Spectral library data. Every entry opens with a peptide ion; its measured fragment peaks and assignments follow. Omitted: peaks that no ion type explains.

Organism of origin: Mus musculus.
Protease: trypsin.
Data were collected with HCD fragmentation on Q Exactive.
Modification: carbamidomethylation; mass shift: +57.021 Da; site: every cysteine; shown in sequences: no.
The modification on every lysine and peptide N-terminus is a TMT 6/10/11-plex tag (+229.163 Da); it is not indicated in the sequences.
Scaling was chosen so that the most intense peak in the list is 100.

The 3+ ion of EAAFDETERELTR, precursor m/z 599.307
175.12[100] y1
501.29[80] b3
120.08[71] Imm-F
763.38[67] b5
517.27[67] y8 2+
230.17[51] tag ion
430.25[48] b2
359.21[46] b1
452.75[32] y7 2+
337.70[28] y5 2+
648.36[26] b4
389.25[26] y3
102.06[25] Imm-E
158.09[22] y1-NH3
518.30[20] y4
112.09[20] Imm-R-NH3
331.22[17] a1
892.43[17] b6
508.26[16] y8-H2O 2+
657.37[14] y5-NH3
276.17[13] y2
786.41[12] y6-NH3
719.85[11] y12 2+ isotope
719.35[11] y12 2+
500.28[10] y4-H2O
402.26[10] a2
704.33[10] b10 2+
263.10[10] internal FD
473.29[9] a3
639.81[9] b9 2+
259.14[9] y2-NH3
887.45[9] y7-NH3
329.19[6] y5-NH3 2+
620.36[6] a4
1131.53[6] y9-NH3
157.11[6] y1-H2O
231.10[5] internal ET
245.08[5] internal DE
213.09[5] internal ET-H2O
516.24[5] internal ETER
993.47[4] b7
215.14[4] internal LT
593.30[3] precursor-H2O 3+
630.81[3] b9-H2O 2+
1016.50[2] y8-NH3
203.10[2] internal ET-CO
334.14[2] internal AFD
1421.67[2] y12-NH3 isotope
1420.67[2] y12-NH3
Match confidence: confident, 99%

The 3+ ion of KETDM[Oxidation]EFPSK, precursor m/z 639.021
466.78[100] b4 2+
560.36[72] y3
230.17[71] tag ion
376.28[46] y1
617.69[31] precursor-CH4SO 3+
463.31[25] y2
120.08[14] Imm-F
707.43[14] y4
358.74[13] b2 2+
280.68[11] y3 2+
919.51[10] y6-CH4SO
932.55[9] b4
1144.62[6] b6-CH4SO
542.35[5] y3-H2O
604.82[5] b6 2+
409.26[5] b3 2+
587.43[4] b1
836.47[4] y5
102.06[2] Imm-E
457.77[2] b4-H2O 2+
1015.58[2] b5-CH4SO
818.46[2] y5-H2O
294.22[2] b1 2+
445.30[2] y2-H2O
1291.69[2] b7-CH4SO
716.47[2] b2
Match confidence: confident, 99%

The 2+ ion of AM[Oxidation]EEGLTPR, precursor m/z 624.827
592.83[100] precursor-CH4SO 2+
230.17[40] tag ion
255.15[29] y2-NH3
543.33[19] y5
699.35[17] b5-CH4SO
301.21[17] b1
175.12[16] y1
273.21[15] a1
272.17[14] y2
812.44[12] b6-CH4SO
642.33[12] b4-CH4SO
513.29[11] b3-CH4SO
672.37[9] y6
158.09[8] y1-NH3
913.48[8] b7-CH4SO
884.45[7] y8-CH4SO
112.09[6] Imm-R-NH3
384.24[5] b2-CH4SO
356.19[4] y3-NH3
801.41[4] y7
763.35[4] b5
876.44[2] b6
157.11[2] y1-H2O
102.06[2] Imm-E
373.22[2] y3
448.24[2] b2
706.33[1] b4
Match confidence: confident, 99%

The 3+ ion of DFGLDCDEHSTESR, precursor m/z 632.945
110.07[100] Imm-H
262.15[88] y2
579.27[75] y5
549.29[57] b3
777.40[45] b5
175.12[43] y1
345.20[34] b1
230.17[30] tag ion
662.37[28] b4
1052.46[22] b7
249.10[21] internal EH-H2O
716.33[20] y6
158.09[18] y1-NH3
492.24[16] y4
267.11[13] internal EH
492.27[13] b2
133.04[12] Imm-C(cam)
245.12[11] y2-NH3
1181.50[11] b8
349.66[11] y6-H2O 2+
464.27[10] a2
358.67[10] y6 2+
112.09[8] Imm-R-NH3
276.06[8] internal DC
845.37[8] y7
102.06[8] Imm-E
225.10[7] internal HS
827.36[7] y7-H2O
391.19[6] y3
120.08[6] Imm-F
561.26[6] y5-H2O
414.18[5] y7-H2O 2+
698.32[4] y6-H2O
157.11[4] y1-H2O
937.43[3] b6
207.09[3] internal HS-H2O
960.40[3] y8
244.14[3] y2-H2O
248.07[3] internal DC-CO
229.12[3] internal LD
521.29[3] a3
374.17[2] y3-NH3
245.08[2] internal DE
659.78[2] b9 2+
474.23[2] y4-H2O
Match confidence: confident, 99%